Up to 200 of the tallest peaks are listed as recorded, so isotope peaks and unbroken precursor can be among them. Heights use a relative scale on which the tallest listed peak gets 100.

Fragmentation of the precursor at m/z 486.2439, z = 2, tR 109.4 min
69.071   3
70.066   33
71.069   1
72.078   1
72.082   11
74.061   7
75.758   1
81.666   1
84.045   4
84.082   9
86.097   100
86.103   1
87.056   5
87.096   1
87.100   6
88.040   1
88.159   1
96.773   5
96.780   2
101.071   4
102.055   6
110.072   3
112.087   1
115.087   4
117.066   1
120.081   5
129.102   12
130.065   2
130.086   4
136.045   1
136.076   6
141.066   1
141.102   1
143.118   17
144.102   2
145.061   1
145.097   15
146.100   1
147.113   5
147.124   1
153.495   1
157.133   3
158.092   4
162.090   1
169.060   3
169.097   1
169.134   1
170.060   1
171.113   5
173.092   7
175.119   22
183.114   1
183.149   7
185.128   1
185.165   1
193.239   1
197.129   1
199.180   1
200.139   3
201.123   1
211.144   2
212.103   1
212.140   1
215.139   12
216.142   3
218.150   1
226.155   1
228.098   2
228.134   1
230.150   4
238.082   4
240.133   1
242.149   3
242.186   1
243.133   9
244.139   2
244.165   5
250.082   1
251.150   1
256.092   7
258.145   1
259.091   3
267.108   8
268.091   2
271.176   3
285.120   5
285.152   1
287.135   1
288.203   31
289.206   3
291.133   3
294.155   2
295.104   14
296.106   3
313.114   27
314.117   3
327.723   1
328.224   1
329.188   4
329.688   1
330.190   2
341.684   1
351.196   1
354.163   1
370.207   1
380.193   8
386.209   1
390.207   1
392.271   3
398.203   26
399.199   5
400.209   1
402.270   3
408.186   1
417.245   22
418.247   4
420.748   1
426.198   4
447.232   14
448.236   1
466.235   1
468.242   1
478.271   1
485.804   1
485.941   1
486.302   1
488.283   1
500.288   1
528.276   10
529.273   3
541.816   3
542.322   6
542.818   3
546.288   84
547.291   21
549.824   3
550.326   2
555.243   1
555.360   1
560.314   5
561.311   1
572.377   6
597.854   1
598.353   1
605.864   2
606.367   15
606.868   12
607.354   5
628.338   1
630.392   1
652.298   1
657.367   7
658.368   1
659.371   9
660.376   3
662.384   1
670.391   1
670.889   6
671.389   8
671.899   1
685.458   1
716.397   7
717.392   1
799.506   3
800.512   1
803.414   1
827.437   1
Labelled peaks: 84.045 a(1) | 86.097 imm L/I | 101.071 imm Q | 102.055 imm E | 112.087 imm R-NH3 | 117.066 GS-CO internal | 141.066 a(2) | 143.118 GI-CO internal | 145.061 GS internal | 158.092 y(1)-NH3 | 169.060 b(2) | 171.113 GI internal | 175.119 y(1) | 215.139 IE-CO internal | 216.142 IE-CO internal isotope | 228.098 a(3) | 238.082 b(3)-H2O | 240.133 SGI-H2O internal | 243.133 IE internal | 244.139 IE internal isotope | 256.092 b(3) | 258.145 SGI internal | 259.091 EE internal | 271.176 y(2)-NH3 | 285.120 a(4) | 288.203 y(2) | 289.206 y(2) isotope | 295.104 b(4)-H2O | 296.106 b(4)-H2O isotope | 313.114 b(4) | 314.117 b(4) isotope | 398.203 a(5) | 408.186 b(5)-H2O | 417.245 y(3) | 418.247 y(3) isotope | 426.198 b(5) | 528.276 y(4)-H2O | 529.273 y(4)-H2O isotope | 546.288 y(4) | 547.291 y(4) isotope | 555.243 b(6) | 659.371 y(5) | 660.376 y(5) isotope | 716.397 y(6) | 717.392 y(6) isotope
Hits:
1. (-17.03)-QGSGIEELR: 99%
PTMs: cyclisation to pyroglutamate on the N-terminus
Molecular formula: C40H66N12O16
Calculated monoisotopic mass: 970.4720 Da
Error: +1.3 ppm
Share of listed intensity explained: 57%
Backbone bonds with an ion: 7 of 8
Stretches of unproven order: Q1-G2

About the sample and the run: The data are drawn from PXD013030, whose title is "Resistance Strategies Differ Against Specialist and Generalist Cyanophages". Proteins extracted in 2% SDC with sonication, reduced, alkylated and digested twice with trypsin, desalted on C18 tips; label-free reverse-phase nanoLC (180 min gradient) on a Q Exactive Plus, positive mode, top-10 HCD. Sample details: organism: Synechococcus; treatment: cyanophage infection. Digestion was done with trypsin. The experiment used HCD for fragmentation.